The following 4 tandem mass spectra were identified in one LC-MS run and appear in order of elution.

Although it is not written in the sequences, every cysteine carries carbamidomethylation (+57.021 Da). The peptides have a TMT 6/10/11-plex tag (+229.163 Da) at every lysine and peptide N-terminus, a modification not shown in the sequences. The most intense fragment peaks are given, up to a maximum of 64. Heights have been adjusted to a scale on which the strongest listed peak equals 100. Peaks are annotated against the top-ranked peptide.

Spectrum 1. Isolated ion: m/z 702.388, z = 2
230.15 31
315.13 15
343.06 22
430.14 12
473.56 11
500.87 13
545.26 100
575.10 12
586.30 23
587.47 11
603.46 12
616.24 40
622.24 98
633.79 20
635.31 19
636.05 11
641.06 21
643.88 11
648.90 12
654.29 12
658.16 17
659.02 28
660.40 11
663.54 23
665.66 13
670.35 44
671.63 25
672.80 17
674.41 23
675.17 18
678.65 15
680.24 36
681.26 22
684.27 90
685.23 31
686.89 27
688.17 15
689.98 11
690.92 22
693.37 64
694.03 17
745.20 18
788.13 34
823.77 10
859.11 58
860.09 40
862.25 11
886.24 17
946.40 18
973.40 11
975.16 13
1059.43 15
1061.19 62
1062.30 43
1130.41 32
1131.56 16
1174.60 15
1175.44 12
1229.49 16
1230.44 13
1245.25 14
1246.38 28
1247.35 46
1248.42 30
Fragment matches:
a1: 315.13
b1: 343.06
b2: 430.14
b3: 500.87
y5: 545.26
b4: 616.24
y6-H2O: 641.06
y6: 659.02
prec-H2O 2+: 693.37
b5: 745.20
y7: 788.13
b6: 859.11
b6 isotope: 860.09
y8-NH3: 886.24
b7: 946.40
b8: 1059.43
y10: 1061.19
y10 isotope: 1062.30
b9: 1130.41
b9 isotope: 1131.56
b10: 1229.49
b10 isotope: 1230.44
Assignment: ISAN(deam)ENSLAVR (prob. 0.95)
Mods: deamidation on N4

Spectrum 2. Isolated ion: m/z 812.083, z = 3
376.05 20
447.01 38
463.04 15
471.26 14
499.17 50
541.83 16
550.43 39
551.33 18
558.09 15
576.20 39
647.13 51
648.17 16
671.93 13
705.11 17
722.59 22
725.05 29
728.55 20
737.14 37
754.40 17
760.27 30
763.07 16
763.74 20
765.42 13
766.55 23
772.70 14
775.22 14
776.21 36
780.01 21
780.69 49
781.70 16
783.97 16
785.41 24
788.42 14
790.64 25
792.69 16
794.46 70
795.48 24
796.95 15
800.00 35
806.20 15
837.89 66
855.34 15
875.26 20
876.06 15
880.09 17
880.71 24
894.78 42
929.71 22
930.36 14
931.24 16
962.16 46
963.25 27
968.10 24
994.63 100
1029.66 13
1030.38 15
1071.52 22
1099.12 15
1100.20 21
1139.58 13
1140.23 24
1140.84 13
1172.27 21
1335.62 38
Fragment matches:
y1: 376.05
y2: 447.01
b3: 499.17
y8 2+: 550.43
y3-H2O: 558.09
y3: 576.20
y4: 647.13
y4 isotope: 648.17
b5: 725.05
b11 2+: 737.14
y5: 760.27
y12 2+: 775.22
b12 2+: 780.69
prec-H2O 3+: 806.20
b13 2+: 837.89
y13 2+: 855.34
y6: 875.26
y6 isotope: 876.06
b14 2+: 894.78
b15 2+: 929.71
y7: 962.16
y7 isotope: 963.25
y15 2+: 968.10
b16 2+: 994.63
b17 2+: 1029.66
b8: 1071.52
b9: 1172.27
b10: 1335.62
Assignment: GVIPECGETYHSDLAEAK (prob. 0.99)
Mods: only the fixed ones

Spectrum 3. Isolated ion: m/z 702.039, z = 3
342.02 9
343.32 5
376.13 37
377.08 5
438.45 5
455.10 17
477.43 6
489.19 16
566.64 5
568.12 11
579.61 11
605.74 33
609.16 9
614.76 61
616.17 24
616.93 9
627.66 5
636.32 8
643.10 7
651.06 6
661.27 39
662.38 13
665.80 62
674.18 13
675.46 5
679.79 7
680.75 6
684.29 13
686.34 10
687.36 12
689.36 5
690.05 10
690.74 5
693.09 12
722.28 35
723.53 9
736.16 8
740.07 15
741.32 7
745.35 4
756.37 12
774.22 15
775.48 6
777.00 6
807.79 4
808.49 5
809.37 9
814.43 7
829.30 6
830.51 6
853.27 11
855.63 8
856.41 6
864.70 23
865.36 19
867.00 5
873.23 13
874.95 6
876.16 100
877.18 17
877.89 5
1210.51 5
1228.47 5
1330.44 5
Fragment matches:
y1: 376.13
y1 isotope: 377.08
y2: 489.19
y8 2+: 566.64
y9-H2O 2+: 605.74
b9 2+: 609.16
y9 2+: 614.76
y4: 661.27
y4 isotope: 662.38
b10 2+: 665.80
y11-NH3 2+ or y11-H2O 2+: 684.29
y11 2+: 693.09
b11 2+: 722.28
y5-H2O: 756.37
y5: 774.22
b14 2+: 864.70
b6: 876.16
b6 isotope: 877.18
y9-H2O: 1210.51
y9: 1228.47
b10: 1330.44
Assignment: SENCGVPEDLLN(deam)GLK (prob. 0.98)
Mods: deamidation on N12

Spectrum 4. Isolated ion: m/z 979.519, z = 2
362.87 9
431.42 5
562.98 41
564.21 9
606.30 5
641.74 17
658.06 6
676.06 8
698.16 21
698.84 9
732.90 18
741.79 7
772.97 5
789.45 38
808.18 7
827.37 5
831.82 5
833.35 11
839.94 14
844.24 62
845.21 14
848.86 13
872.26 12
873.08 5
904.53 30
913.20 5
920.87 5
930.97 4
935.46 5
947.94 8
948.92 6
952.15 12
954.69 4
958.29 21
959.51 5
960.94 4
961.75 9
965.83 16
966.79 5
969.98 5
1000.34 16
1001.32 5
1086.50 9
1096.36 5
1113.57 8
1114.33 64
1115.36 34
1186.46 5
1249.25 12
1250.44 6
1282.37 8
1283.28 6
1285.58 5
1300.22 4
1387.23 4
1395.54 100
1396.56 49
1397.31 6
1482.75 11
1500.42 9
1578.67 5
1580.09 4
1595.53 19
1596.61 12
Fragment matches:
y3: 362.87
y5: 562.98
y6: 676.06
y8: 844.24
y8 isotope: 845.21
b6: 872.26
b6 isotope: 873.08
y9: 958.29
b7: 1000.34
b7 isotope: 1001.32
b8-H2O: 1096.36
b8: 1114.33
b8 isotope: 1115.36
b11: 1395.54
b11 isotope: 1396.56
y14: 1500.42
b13-NH3: 1578.67
b13: 1595.53
b13 isotope: 1596.61
Assignment: VELSDVQNPAISITEN (prob. 0.99)
Mods: only the fixed ones

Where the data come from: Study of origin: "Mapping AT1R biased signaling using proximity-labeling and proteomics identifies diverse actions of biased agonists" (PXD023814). The biological source of the sample is Homo sapiens. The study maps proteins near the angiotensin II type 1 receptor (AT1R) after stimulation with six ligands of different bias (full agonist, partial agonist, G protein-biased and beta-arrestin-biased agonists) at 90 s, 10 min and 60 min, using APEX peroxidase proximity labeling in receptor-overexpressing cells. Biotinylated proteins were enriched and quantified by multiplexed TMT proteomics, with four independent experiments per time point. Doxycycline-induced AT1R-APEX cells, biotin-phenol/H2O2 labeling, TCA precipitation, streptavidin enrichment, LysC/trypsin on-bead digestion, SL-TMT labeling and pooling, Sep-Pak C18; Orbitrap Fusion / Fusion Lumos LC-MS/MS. Conditions of this sample: material: cells (streptavidin-enriched proximity-labeled proteins); genotype: doxycycline-inducible AT1R-APEX overexpression; extract: biotin-streptavidin enrichment; method: TMT multiplexed labeling, Orbitrap. Protease: trypsin. Fragmentation was done with CID. Low-resolution MS/MS; allow 0.5 m/z on fragment masses.